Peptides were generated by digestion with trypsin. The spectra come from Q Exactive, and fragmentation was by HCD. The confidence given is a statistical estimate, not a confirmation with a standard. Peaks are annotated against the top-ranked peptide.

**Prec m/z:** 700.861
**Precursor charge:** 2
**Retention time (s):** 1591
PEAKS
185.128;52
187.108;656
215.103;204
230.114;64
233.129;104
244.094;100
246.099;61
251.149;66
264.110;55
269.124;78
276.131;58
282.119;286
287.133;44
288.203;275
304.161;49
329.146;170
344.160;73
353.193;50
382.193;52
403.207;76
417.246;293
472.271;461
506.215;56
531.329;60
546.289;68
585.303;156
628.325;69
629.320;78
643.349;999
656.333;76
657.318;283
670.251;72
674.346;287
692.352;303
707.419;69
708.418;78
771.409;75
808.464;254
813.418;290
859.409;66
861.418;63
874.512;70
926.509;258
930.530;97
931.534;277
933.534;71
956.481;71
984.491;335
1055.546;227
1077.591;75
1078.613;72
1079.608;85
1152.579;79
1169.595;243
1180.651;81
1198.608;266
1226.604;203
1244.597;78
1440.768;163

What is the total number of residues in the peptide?
A total of 11 residues.

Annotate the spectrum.
| m/z | ion |
|---|---|
| 187.108 | a2 |
| 215.103 | b2 |
| 244.094 | internal-NE |
| 287.133 | y2-17 |
| 304.161 | y2 |
| 329.146 | b3 |
| 417.246 | y3 |
| 472.271 | y7^2+ |
| 546.289 | y4 |
| 585.303 | y9-17^2+ |
| 643.349 | y10^2+ |
| 656.333 | y5-18 |
| 657.318 | y5-17 |
| 674.346 | y5 |
| 692.352 | precursor-17^2+ |
| 813.418 | y6-17 |
| 926.509 | y7-17 |
| 1055.546 | y8-17 |
| 1169.595 | y9-17 |
| 1198.608 | a10 |
| 1226.604 | b10 |

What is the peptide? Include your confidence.
- DVNELRQELER: 0.99

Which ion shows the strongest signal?
For m/z 643.349, the assignment is y10^2+: the last 10 residues (VNELRQELER), charge 2+.

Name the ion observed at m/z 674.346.
The ion y5 accounts for m/z 674.346: the last 5 residues (QELER), charge 1+.

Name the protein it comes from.
Midasin (MDN1, Q9NU22), residues 5280 to 5290.